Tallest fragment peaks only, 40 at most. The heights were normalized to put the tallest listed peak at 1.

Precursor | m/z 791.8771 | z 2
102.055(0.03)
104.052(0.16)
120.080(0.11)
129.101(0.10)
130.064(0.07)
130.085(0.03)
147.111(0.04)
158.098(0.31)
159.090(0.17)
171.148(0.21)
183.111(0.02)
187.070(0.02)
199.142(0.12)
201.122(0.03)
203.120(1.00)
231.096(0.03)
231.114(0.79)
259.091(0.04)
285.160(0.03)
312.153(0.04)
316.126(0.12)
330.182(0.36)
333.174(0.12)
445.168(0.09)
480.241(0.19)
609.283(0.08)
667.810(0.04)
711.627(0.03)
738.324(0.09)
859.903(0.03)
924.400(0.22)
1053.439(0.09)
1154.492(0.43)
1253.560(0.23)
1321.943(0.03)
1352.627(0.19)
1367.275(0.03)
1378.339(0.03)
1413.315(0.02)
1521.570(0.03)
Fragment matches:
- 102.055: imm. E
- 104.052: imm. M
- 120.080: imm. F
- 129.101: y1-H2O
- 130.085: y1-NH3
- 147.111: y1
- 159.090: imm. W
- 171.148: int VV-CO
- 183.111: int VT-H2O
- 187.070: int GE
- 199.142: int VV
- 201.122: int VT
- 203.120: a2
- 231.096: int TE
- 231.114: b2
- 259.091: int EE
- 316.126: int EW
- 330.182: b3
- 333.174: y3
- 445.168: int EWE
- 480.241: y4
- 609.283: y5
- 667.810: y11-H2O^2
- 738.324: y6
- 924.400: y7
- 1053.439: y8
- 1154.492: y9
- 1253.560: y10
- 1352.627: y11
Ranked matches:
1. MVVVTEWEEFGEK	almost certain, 99%
Mods: none; Molecular formula: C72H107N15O23S; Intensity explained: 89%; Observed mass: 1581.740 Da; Stretches of unproven order: M1-V2, G11-E12

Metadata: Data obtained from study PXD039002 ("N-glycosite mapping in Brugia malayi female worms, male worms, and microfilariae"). Species: Brugia malayi. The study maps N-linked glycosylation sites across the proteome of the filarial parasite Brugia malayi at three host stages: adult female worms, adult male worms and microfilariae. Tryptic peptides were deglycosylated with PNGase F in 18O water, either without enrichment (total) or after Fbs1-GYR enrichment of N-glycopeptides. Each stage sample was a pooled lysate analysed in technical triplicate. Sample details: material: whole worms; time: adult female; treatment: PNGase F deglycosylation in 18O water; extract: total tryptic peptides (no enrichment). The digest was prepared with trypsin. The peptide ions were fragmented by HCD; the mass spectrometer was Q Exactive.